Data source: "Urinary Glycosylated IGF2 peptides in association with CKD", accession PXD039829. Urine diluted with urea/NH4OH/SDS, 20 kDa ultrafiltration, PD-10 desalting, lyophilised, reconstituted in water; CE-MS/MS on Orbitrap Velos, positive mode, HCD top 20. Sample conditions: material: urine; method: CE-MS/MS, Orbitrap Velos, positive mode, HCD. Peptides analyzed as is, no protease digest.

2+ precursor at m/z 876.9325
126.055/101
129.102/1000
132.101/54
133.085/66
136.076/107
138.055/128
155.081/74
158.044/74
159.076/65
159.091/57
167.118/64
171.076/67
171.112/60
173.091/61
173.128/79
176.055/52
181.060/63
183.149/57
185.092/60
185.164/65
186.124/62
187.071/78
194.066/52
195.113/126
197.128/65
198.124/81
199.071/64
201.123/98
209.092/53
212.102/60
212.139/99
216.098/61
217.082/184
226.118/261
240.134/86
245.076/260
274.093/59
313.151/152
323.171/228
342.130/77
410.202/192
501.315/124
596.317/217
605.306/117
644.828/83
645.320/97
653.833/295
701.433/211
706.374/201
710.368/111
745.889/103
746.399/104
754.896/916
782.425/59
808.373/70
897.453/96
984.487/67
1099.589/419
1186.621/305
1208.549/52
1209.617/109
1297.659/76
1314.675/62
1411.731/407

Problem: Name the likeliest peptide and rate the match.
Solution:
#1 DEPPQSPWDRVKDLA, probability 0.99

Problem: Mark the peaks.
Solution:
imm W: 159.091
a2: 217.082
b2: 245.076
PQS internal: 313.151
PPQ internal: 323.171
b3: 342.130
PPQS internal: 410.202
y6: 701.433
y12(2+): 706.374
y13-18(2+): 745.889
y13(2+): 754.896
PWDRVK internal: 782.425
y9: 1099.589
y10: 1186.621
y11-17: 1297.659
y11: 1314.675
y12: 1411.731

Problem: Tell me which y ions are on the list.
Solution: y6, y9, y10, y11, y12 and y13.

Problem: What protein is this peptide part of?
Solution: Apolipoprotein A-I (APOA1, P02647), residues 25 to 39.

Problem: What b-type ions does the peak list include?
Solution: b2 and b3.

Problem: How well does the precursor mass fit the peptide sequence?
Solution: By calculation the m/z is 876.9312, which means an error of +1.5 ppm.